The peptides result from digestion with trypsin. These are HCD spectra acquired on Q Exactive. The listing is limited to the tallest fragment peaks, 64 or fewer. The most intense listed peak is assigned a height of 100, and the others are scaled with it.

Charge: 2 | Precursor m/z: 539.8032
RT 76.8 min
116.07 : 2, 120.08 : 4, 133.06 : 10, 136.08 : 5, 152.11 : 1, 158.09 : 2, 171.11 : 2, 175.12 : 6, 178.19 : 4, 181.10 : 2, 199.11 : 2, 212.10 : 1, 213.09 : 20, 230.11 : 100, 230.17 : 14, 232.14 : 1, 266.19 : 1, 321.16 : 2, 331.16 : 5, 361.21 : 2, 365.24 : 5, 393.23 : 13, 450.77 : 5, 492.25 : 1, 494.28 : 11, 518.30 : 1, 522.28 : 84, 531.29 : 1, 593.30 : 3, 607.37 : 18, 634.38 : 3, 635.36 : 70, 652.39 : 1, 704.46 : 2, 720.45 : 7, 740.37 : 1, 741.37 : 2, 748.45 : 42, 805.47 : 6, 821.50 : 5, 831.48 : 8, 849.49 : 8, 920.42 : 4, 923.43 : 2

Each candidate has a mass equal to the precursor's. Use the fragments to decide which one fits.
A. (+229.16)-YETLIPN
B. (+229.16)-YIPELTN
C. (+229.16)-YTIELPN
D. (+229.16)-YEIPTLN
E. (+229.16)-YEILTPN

The answer is E, (+229.16)-YEILTPN. Matched b and y ions by option: 5 for A, 2 for B, 6 for C, 4 for D and 8 for E.

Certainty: confident, 99%
Fragment annotation: y2 at 230.11 | b2 at 522.28 | b3 at 635.36 | b4 at 748.45 | y2-NH3 at 213.09 | a3 at 607.37 | tag ion at 230.17 | b1 at 393.23 | a2 at 494.28 | y1 at 133.06 | b5-H2O at 831.48 | b5 at 849.49 | a4 at 720.45 | immonium Y at 136.08 | a5 at 821.50 | a1 at 365.24 | y3 at 331.16 | internal TP-CO at 171.11 | internal TP-H2O at 181.10 | internal TP at 199.11 | parent-NH3 2+ at 531.29 | y2-H2O at 212.10